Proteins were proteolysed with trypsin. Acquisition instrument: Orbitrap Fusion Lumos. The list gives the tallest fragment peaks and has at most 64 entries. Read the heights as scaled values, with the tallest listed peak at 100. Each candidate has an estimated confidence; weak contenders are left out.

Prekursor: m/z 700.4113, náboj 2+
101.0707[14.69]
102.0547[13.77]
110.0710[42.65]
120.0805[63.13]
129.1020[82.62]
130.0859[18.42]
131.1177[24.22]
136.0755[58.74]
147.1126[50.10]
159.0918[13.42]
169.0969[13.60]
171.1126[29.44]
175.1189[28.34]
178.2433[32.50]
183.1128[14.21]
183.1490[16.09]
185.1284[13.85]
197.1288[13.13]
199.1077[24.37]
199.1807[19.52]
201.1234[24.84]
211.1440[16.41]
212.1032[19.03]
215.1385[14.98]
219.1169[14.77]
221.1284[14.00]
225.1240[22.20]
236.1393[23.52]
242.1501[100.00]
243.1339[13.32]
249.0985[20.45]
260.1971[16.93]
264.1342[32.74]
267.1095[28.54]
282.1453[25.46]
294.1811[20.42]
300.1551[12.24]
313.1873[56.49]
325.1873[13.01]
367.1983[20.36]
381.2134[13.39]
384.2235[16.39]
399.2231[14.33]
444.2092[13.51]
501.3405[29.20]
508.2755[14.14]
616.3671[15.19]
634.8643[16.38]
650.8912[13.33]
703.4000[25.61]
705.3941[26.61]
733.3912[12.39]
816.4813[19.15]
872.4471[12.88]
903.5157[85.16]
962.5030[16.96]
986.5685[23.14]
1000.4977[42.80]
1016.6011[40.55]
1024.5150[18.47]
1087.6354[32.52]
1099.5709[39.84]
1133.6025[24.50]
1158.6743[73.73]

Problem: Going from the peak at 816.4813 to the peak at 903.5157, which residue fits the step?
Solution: Observed 87.0344, residue mass 87.0320, matched to serine (S).

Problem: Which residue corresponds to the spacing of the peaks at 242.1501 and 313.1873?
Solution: The residue mass of alanine (A) is 71.0371, which matches the gap of 71.0372.

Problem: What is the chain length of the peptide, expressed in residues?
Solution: 13 residues long.

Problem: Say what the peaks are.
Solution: 147.1126 = y1; 260.1971 = y2; 501.3405 = y4; 616.3671 = y5; 703.4000 = y6; 816.4813 = y7; 903.5157 = y8; 1016.6011 = y9; 1087.6354 = y10; 1158.6743 = y11; 242.1501 = b2; 313.1873 = b3; 384.2235 = b4; 129.1020 = y1-H2O; 130.0859 = y1-NH3; 634.8643 = y12-H2O++; 225.1240 = b2-NH3; 367.1983 = b4-NH3; 444.2092 = SDLQ internal; 101.0707 = immonium Q

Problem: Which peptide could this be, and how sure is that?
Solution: {"IQAALSLSDLQIK": "99%"}